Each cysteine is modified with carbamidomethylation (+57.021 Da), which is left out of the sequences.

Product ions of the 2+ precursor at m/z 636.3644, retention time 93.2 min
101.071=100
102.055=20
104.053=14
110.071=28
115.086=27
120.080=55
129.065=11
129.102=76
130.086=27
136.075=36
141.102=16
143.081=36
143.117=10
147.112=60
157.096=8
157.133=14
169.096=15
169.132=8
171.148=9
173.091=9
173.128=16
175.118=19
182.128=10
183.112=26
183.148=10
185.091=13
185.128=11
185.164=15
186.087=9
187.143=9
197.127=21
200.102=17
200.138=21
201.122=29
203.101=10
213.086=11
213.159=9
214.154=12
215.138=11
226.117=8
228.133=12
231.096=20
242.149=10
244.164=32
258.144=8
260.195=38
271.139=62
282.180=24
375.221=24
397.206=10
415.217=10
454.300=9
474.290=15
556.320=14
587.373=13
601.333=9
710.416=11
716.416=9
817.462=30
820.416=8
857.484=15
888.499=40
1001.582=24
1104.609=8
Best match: AAQLATEIVDLK
Conf.: very strong
Lower-ranked matches: nothing close
Mods: none | Calculated monoisotopic mass: 1270.7133 Da | Error: +0.8 ppm | Matched intensity: 47% | Bond coverage: 10 of 11 | Protein's organism: Sparus aurata | Precursor neutral mass: 1270.714 Da | Order not shown by the fragments: none
Ion assignments: 101.07 is Q immonium | 102.06 is E immonium | 115.09 is a(2) | 129.10 is y(1)-H2O | 130.09 is y(1)-NH3 | 143.08 is b(2) | 147.11 is y(1) | 260.20 is y(2) | 271.14 is b(3) | 375.22 is y(3) | 415.22 is int(LATE) | 474.29 is y(4) | 556.32 is y(10)-H2O^2 | 587.37 is y(5) | 716.42 is y(6) | 817.46 is y(7) | 888.50 is y(8) | 1001.58 is y(9)

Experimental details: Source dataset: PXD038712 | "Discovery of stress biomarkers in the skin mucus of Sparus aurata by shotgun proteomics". Organism: Sparus aurata. Sample conditions: material: skin mucus; treatment: hypoxia. Proteolysis was carried out with trypsin. MS instrument: Q Exactive.